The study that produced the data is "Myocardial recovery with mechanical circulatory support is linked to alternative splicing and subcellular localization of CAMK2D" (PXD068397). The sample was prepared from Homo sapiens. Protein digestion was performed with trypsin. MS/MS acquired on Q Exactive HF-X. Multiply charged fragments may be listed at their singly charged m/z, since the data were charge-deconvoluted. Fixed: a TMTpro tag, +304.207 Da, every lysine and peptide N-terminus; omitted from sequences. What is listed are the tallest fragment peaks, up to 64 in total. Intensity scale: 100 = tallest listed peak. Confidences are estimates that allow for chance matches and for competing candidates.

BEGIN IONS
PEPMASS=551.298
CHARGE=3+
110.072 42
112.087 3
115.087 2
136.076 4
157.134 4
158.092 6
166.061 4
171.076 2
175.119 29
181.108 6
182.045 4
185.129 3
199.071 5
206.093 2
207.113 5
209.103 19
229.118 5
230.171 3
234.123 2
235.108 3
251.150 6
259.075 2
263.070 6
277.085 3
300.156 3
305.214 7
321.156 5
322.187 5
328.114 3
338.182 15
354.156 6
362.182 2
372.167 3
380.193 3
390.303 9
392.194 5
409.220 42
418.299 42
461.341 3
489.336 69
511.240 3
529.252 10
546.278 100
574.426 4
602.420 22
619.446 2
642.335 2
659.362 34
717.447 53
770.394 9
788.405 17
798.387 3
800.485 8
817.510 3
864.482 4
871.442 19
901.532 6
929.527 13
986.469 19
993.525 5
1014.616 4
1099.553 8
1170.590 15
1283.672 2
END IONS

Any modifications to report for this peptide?
Yes, oxidation on M5.

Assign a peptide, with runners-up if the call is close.
LALDM(+15.99)EIHAYR (confidence 99%)

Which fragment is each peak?
m/z 110.072: immonium H
m/z 112.087: immonium R-17
m/z 136.076: immonium Y
m/z 157.134: AL-28 internal
m/z 158.092: y1-17
m/z 175.119: y1
m/z 181.108: HA-28 internal
m/z 185.129: AL internal
m/z 207.113: AY-28 internal
m/z 209.103: HA internal
m/z 229.118: LD internal
m/z 235.108: AY internal
m/z 251.150: IH internal
m/z 259.075: M(+15.99)E-18 internal
m/z 263.070: DM(+15.99) internal
m/z 277.085: M(+15.99)E internal
m/z 300.156: ALD internal
m/z 305.214: intact tag
m/z 321.156: y2-17
m/z 322.187: IHA internal
m/z 338.182: y2
m/z 362.182: EIH-18 internal
m/z 372.167: HAY internal
m/z 380.193: EIH internal
m/z 390.303: a1
m/z 392.194: y3-17
m/z 409.220: y3
m/z 418.299: b1
m/z 461.341: a2
m/z 489.336: b2
m/z 529.252: y4-17
m/z 546.278: y4
m/z 574.426: a3
m/z 602.420: b3
m/z 642.335: y5-17
m/z 659.362: y5
m/z 717.447: b4
m/z 770.394: y6-18
m/z 788.405: y6
m/z 800.485: b5-64
m/z 864.482: b5
m/z 871.442: y7-64
m/z 929.527: b6-64
m/z 986.469: y8-64
m/z 993.525: b6
m/z 1099.553: y9-64
m/z 1170.590: y10-64

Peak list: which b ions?
b1, b2, b3, b4, b5 and b6.

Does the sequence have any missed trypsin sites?
No.

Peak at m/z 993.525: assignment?
Ion: b6. m/z: 993.525. Corresponds to the first 6 residues (LALDME), charge 1+.

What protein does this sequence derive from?
Prelamin-A/C (LMNA, P02545), residues 367 to 377.